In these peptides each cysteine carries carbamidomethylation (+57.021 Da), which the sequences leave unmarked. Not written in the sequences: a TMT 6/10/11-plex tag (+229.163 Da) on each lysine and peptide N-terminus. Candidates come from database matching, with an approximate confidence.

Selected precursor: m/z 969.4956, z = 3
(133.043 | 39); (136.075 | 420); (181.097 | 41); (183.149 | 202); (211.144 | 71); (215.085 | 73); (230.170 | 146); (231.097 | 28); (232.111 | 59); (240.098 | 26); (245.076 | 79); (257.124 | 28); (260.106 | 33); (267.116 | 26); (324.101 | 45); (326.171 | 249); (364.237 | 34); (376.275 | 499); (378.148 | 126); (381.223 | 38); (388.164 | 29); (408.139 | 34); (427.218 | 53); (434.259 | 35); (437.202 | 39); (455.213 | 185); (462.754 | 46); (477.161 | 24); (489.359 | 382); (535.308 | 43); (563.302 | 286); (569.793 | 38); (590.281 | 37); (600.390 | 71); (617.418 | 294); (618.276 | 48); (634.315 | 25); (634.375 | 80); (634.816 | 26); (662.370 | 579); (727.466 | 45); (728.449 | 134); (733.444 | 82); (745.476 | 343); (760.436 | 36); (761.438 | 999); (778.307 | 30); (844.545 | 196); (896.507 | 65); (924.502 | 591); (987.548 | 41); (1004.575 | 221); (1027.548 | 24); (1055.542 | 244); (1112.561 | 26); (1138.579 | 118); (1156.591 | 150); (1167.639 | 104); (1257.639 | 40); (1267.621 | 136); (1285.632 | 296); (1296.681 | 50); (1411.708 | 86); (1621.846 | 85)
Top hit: GFEVVYMTEPIDEYCVQQLK [confident]
Mods: only the fixed ones; Calculated monoisotopic mass: 2905.4647 Da; Error: +0.1 ppm; Intensity explained: 92%; Protein match: Heat shock protein HSP 90-beta (Hsp90ab1, P11499); Location: 507-526; Observed mass: 2905.465 Da; Order not shown by the fragments: G1-F2, P10-I11
Assigned peaks: b5 at 761.438, b6 at 924.502, b4 at 662.370, y1 at 376.275, immonium Y at 136.075, y2 at 489.359, y4 at 745.476, b9 at 1285.632, y3 at 617.418, b3 at 563.302, int. PID at 326.171, b7 at 1055.542, y6 at 1004.575, int. PI-28 at 183.149, y5 at 844.545, int. EPID at 455.213, b8 at 1156.591, whole tag at 230.170, b9-18 at 1267.621, y4-17 at 728.449, b8-18 at 1138.579, y7 at 1167.639, y9 at 1411.708, y11 at 1621.846, a5 at 733.444, a4 at 634.375, int. DE at 245.076, int. PI at 211.144, y3-17 at 600.390, a6 at 896.507, int. CV-28 at 232.111, y8 at 1296.681, int. PIDEY at 618.276, y4-18 at 727.466, int. YC at 324.101, a3 at 535.308, y6-17 at 987.548, a9 at 1257.639, immonium C(cam) at 133.043, b2 at 434.259, int. DEY at 408.139, int. CV at 260.106, int. PIDEYC at 778.307, int. CVQ at 388.164, int. QQ at 257.124, int. TE at 231.097, a7 at 1027.548

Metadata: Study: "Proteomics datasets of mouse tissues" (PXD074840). The biological source of the sample is Mus musculus. The protease here was trypsin. Acquisition: HCD on Orbitrap Exploris 240.